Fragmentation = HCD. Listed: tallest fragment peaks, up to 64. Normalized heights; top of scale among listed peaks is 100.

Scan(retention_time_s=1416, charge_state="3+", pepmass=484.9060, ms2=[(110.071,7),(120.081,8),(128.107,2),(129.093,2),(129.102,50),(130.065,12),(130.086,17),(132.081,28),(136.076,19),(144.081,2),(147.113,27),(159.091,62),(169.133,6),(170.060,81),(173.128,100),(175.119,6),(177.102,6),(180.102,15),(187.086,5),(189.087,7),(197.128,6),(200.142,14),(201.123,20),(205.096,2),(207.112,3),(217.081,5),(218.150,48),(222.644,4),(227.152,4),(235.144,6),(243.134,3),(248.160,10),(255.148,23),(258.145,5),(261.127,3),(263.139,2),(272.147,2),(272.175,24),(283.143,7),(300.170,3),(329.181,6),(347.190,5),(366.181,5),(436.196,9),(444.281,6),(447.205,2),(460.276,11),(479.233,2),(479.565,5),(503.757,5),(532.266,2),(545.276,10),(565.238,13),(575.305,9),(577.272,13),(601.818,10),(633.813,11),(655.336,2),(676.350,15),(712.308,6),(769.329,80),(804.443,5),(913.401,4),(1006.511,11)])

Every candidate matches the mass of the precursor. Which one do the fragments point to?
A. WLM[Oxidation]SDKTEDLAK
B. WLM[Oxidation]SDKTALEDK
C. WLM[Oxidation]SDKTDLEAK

Answer: C

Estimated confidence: 0.99
What each peak is:
| m/z | ion |
|---|---|
| 129.102 | y1-H2O |
| 130.086 | y1-NH3 |
| 147.113 | y1 |
| 159.091 | imm W |
| 201.123 | y2-NH3 |
| 218.150 | y2 |
| 272.175 | a2 |
| 300.170 | b2 |
| 329.181 | y3-H2O |
| 347.190 | y3 |
| 447.205 | b3 |
| 460.276 | y4 |
| 479.233 | parent-NH3+++ |
| 503.757 | y9++ |
| 545.276 | y10-CH4SO++ |
| 575.305 | y5 |
| 577.272 | y10++ |
| 601.818 | y11-CH4SO++ |
| 633.813 | y11++ |
| 676.350 | y6 |
| 804.443 | y7 |
| 1006.511 | y9 |